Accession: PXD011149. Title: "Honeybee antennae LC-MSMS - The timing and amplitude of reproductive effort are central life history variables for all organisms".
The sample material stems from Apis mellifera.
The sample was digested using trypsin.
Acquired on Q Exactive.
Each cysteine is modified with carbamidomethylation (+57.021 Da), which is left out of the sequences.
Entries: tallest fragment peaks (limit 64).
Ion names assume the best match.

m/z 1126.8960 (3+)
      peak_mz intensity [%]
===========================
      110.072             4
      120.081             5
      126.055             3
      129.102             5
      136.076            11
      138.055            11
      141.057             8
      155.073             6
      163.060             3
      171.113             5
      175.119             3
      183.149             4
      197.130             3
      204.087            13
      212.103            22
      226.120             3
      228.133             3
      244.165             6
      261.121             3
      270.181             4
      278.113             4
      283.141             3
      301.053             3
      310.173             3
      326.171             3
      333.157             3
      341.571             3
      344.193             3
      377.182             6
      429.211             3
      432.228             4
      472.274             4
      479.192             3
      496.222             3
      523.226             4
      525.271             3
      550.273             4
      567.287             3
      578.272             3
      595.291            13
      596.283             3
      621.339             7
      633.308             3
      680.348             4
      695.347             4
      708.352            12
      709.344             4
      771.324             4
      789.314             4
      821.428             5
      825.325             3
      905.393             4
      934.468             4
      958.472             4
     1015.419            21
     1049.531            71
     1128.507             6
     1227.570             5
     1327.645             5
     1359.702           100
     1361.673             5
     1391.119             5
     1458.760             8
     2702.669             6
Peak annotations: {"550.273": "y5+", "708.352": "y7+", "821.428": "y8+", "1049.531": "y10+", "525.271": "y10++", "1359.702": "y13+", "680.348": "y13++", "1458.760": "y14+", "377.182": "b3+", "595.291": "b5+", "934.468": "b8+", "129.102": "y1-H2O+", "344.193": "y3-H2O+", "578.272": "b5-NH3+", "197.130": "int. VP", "212.103": "int. PN", "278.113": "int. YN", "333.157": "int. NFA", "496.222": "int. YNFA", "120.081": "Imm-F", "136.076": "Imm-Y"}
Sequence: VYNFAPELSAGSEEDLVVVPNVPMLSATSQSK [probable, 90%]
PTMs: none | Formula: C149H236N36O51S | Precursor error: -1.2 ppm | Cleavages seen: 9 of 31 | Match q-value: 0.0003 | Species: Apis mellifera | Measured neutral mass: 3377.666 Da